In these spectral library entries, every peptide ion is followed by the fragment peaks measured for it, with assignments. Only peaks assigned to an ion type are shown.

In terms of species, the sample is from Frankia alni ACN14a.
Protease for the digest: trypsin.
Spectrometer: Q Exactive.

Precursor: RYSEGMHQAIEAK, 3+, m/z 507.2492
110.0716|738 <imm(H)>
112.0876|16 <imm(R-17)>
129.1024|569 <y1-18>
130.0865|321 <y1-17>
136.0760|21 <imm(Y)>
147.1128|402 <y1>
157.1336|22 <int AI-28>
172.1088|15 <int QA-28>
185.1283|59 <int AI>
200.1030|50 <int QA>
200.1397|96 <y2-18>
201.1221|19 <y2-17>
218.1499|617 <y2>
243.1329|39 <int IE>
266.1241|47 <int HQ>
296.1611|13 <int AIE-18>
313.1872|19 <int QAI>
314.1719|47 <int AIE>
329.1822|114 <y3-18>
347.1931|68 <y3>
398.7187|94 <y7^2>
407.2063|19 <b3>
431.1870|265 <b7^2>
442.2308|21 <int QAIE>
460.2746|55 <y4>
486.2124|23 <b8-18^2>
486.7072|22 <b8-17^2>
492.7488|16 <y9^2>
495.2161|794 <b8^2>
501.2458|17 <precursor-18^3>
501.5748|78 <precursor-17^3>
521.7314|49 <b9-18^2>
522.2233|95 <b9-17^2>
530.7350|1000 <b9^2>
531.3161|152 <y5>
536.2419|80 <b4>
578.2678|19 <b10-18^2>
587.2767|162 <b10^2>
593.2683|205 <b5>
641.3599|59 <y6-18>
642.3474|115 <y6-17>
651.7993|222 <b11^2>
659.3734|145 <y6>
696.3141|260 <a6>
707.2877|18 <b6-17>
724.3087|518 <b6>
796.4313|55 <y7>
833.3709|53 <a7>
861.3672|194 <b7>
989.4231|19 <b8>
1060.4563|15 <b9>
Reliability: very high, 99%

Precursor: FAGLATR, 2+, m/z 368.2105
74.0607|15 <imm(T)>
86.0971|510 <imm(L/I)>
112.0870|31 <imm(R-17)>
120.0810|1000 <imm(F)>
143.1177|73 <int GL-28>
145.0974|14 <int AT-28>
158.0927|47 <y1-17>
171.1130|38 <int GL>
173.0921|19 <int AT>
175.1191|291 <y1>
191.1180|371 <a2>
219.1130|122 <b2>
242.1500|19 <int AGL>
259.1408|33 <y2-17>
276.1347|47 <b3>
276.1667|20 <y2>
330.1764|29 <y3-17>
347.2043|86 <y3>
517.3095|424 <y5>
588.3469|173 <y6>
Reliability: very high, 99%

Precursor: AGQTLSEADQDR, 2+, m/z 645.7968
101.0714|281 <a2>
112.0877|23 <imm(R-17)>
129.0659|185 <b2>
175.1190|310 <y1>
186.0883|107 <int GQ>
212.1038|115 <int QT-18>
215.1383|38 <int TL>
229.1289|71 <a3>
230.1134|38 <int QT>
257.1244|161 <b3>
340.1637|113 <b4-18>
358.1726|96 <b4>
418.2043|218 <y3>
453.2475|72 <b5-18>
471.2603|35 <b5>
508.7407|30 <y9-18^2>
533.2290|40 <y4>
572.7708|79 <y10-18^2>
604.2621|183 <y5>
733.3135|195 <y6>
820.3417|1000 <y7>
933.4248|338 <y8>
1034.4729|321 <y9>
Reliability: very high, 99%

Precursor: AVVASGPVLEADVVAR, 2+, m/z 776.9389
143.1180|441 <a2>
155.0811|62 <int GP>
158.0920|69 <y1-17>
159.0761|85 <int AS>
169.1335|137 <int PV-28>
171.1130|951 <b2>
175.1192|387 <y1>
185.1650|259 <int VL-28>
197.1281|130 <int PV>
213.1591|113 <int VL>
216.0970|68 <int ASG>
240.1333|70 <int VAS-18>
242.1134|29 <int SGP>
246.1555|86 <y2>
254.1491|73 <int GPV>
258.1447|158 <int VAS>
270.1815|681 <b3>
313.2240|57 <a4>
315.1655|66 <int VASG>
341.1795|48 <int SGPV>
341.2178|163 <b4>
345.2253|90 <y3>
444.2940|239 <y4>
534.8078|161 <y10^2>
559.3227|102 <y5>
630.3577|311 <y6>
759.3995|623 <y7>
872.4838|524 <y8>
1068.6053|1000 <y10>
1125.6265|811 <y11>
1194.6487|71 <y12-18>
1212.6583|867 <y12>
1265.6812|48 <y13-18>
1283.6937|493 <y13>
1382.7745|113 <y14>
Reliability: very high, 99%

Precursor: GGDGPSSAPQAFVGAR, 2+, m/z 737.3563
115.0506|41 <b2>
120.0811|12 <imm(F)>
127.0869|58 <int GP-28>
129.1026|65 <int VG-28>
155.0816|54 <int GP>
157.0971|41 <int VG>
158.0923|11 <y1-17>
159.0768|68 <int SA>
167.0820|22 <int PS-18>
175.1193|139 <y1>
185.0924|44 <int PS>
224.1023|17 <int GPS-18>
226.1194|44 <int PQ>
230.0774|36 <b3>
242.1148|31 <int GPS>
246.1559|21 <y2>
254.1137|16 <int PSS-18>
272.1252|16 <int PSS>
287.0970|21 <b4>
303.1773|119 <y3>
343.1631|18 <int PSSA>
384.1504|13 <b5>
402.2464|61 <y4>
414.7242|12 <y8-17^2>
423.2359|53 <y8^2>
453.1755|20 <b6-18>
471.1814|14 <b6>
540.2047|17 <b7-18>
549.3146|76 <y5>
594.3123|63 <y12^2>
611.2438|61 <b8-18>
620.3504|60 <y6>
629.2474|21 <b8>
748.4084|36 <y7>
828.4427|13 <y8-17>
845.4637|1000 <y8>
916.5015|268 <y9>
1003.5332|183 <y10>
1090.5665|116 <y11>
1187.6182|62 <y12>
Reliability: very high, 99%

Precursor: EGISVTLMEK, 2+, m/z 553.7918
84.0451|46 <imm(E-18)>
84.0814|30 <imm(K-17)>
86.0971|1000 <imm(L/I)>
102.0557|97 <a1>
104.0531|22 <imm(M)>
129.1023|72 <y1-18>
130.0866|62 <y1-17>
147.1130|140 <y1>
159.0761|35 <a2>
159.1129|150 <int SV-28>
169.0610|148 <b2-18>
169.0975|10 <int SV-18>
173.1292|74 <int IS-28>
183.1128|55 <int IS-18>
187.0715|292 <b2>
187.1071|67 <int SV>
187.1444|34 <int TL-28>
201.1236|91 <int IS>
215.1392|120 <int TL>
245.1304|27 <int LM>
258.1454|157 <y2-18>
261.0913|49 <int ME>
270.1451|50 <int SVT-18>
272.1612|12 <a3>
276.1558|190 <y2>
282.1452|107 <b3-18>
288.1555|73 <int SVT>
300.1548|33 <b3>
346.1801|46 <int TLM>
369.1773|190 <b4-18>
374.1728|10 <int LME>
401.2399|75 <int ISVT>
407.1964|297 <y3>
475.2246|42 <int TLME>
520.2808|163 <y4>
569.2944|24 <b6-18>
603.3169|26 <y5-18>
621.3283|623 <y5>
720.3969|225 <y6>
789.4137|33 <y7-18>
807.4290|598 <y7>
920.5101|26 <y8>
977.5278|38 <y9>
Reliability: very high, 99%